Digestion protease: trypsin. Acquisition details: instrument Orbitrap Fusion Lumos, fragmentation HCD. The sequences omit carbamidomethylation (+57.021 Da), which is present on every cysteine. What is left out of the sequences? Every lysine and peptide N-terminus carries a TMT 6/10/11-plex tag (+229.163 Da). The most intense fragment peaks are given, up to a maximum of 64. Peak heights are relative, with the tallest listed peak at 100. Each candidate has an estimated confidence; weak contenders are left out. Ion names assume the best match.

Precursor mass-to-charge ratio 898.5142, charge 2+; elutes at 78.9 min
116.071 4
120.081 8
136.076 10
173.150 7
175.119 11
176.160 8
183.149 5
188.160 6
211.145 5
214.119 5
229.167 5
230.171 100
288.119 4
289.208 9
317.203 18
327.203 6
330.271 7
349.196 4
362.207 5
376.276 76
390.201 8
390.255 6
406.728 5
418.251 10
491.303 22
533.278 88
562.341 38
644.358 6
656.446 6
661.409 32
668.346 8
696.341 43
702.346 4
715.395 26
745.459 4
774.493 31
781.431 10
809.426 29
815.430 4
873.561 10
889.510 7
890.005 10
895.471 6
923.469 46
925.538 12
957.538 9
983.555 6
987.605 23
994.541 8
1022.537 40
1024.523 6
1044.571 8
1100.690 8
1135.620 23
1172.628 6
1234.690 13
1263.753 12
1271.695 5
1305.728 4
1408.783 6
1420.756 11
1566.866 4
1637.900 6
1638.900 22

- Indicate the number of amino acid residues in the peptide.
  The peptide has 12 residues.

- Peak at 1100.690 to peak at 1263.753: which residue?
  With a residue mass of 163.063, tyrosine (Y) matches the gap of 163.063.

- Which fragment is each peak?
  y1 +K (376.276), y2 +D (491.303), y3 +A (562.341), y4 +V (661.409), y5 +I (774.493), y6 +V (873.561), y7 +N (987.605), y8 +I (1100.690), y9 +Y (1263.753), b1 +S (317.203), b2 +T (418.251), b3 +D (533.278), b4 +Y (696.341), b5 +I (809.426), b6 +N (923.469), b7 +V (1022.537), b8 +I (1135.620), b9 +V (1234.690), b10 +A (1305.728), b11 +D (1420.756), a1 (289.208), a2 (390.255), a4 (668.346), a5 (781.431), a6 (895.471), a7 (994.541), parent-H2O^2 (889.510), parent-NH3^2 (890.005), internal NV (214.119), internal INV (327.203), imm Y (136.076), tag ion (230.171)

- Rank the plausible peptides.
  STDYINVIVADK
Confidence: 0.99
Could also be: none close

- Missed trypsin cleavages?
  None.

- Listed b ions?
  b1, b2, b3, b4, b5, b6, b7, b8, b9, b10 and b11.

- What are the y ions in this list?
  y1, y2, y3, y4, y5, y6, y7, y8 and y9.